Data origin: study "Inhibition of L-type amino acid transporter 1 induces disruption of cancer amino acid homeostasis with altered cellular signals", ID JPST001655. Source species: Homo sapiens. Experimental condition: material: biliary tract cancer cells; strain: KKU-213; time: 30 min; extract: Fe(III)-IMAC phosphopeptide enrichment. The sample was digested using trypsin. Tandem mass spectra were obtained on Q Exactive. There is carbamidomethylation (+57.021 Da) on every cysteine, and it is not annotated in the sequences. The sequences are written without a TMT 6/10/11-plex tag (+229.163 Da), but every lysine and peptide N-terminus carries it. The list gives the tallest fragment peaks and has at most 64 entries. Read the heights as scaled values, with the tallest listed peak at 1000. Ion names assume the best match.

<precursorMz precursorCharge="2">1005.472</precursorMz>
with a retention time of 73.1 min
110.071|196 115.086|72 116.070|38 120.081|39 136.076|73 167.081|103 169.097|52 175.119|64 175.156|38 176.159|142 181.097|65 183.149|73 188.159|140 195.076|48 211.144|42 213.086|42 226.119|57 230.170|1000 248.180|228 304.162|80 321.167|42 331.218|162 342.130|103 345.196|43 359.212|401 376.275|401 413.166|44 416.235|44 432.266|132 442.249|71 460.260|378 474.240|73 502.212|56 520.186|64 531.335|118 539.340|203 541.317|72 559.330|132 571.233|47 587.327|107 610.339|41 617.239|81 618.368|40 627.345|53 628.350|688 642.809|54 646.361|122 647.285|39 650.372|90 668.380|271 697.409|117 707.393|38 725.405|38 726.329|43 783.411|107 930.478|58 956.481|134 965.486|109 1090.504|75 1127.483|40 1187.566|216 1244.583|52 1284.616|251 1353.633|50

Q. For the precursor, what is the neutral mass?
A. It is 2008.929 Da, since (m/z − 1.00728) × 2 gives that value.

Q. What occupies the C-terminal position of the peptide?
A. Lysine, K.

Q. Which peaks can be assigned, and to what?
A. 376.275 y(1), 539.340 y(2), 668.380 y(3), 783.411 y(4), 930.478 y(5), 1090.504 y(6), 1187.566 y(7), 1284.616 y(8), 642.809 y(8)²⁺, 359.212 b(1), 460.260 b(2), 559.330 b(3), 726.329 b(4), 650.372 y(3)-H2O, 1353.633 y(9)-H3PO4, 442.249 b(2)-H2O, 541.317 b(3)-H2O, 628.350 b(4)-H3PO4, 725.405 b(5)-H3PO4, 1244.583 b(9)-H3PO4, 331.218 a(1), 432.266 a(2), 531.335 a(3), 956.481 precursor-H3PO4²⁺, 502.212 int. PPCF, 520.186 int. PCFD, 617.239 int. PPCFD, 120.081 imm. F, 136.076 imm. Y, 230.170 cleaved tag

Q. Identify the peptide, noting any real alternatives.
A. ETVS(ph)PPCFDEYK (very high, 99%)

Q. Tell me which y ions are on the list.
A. y1, y2, y3, y4, y5, y6, y7 and y8.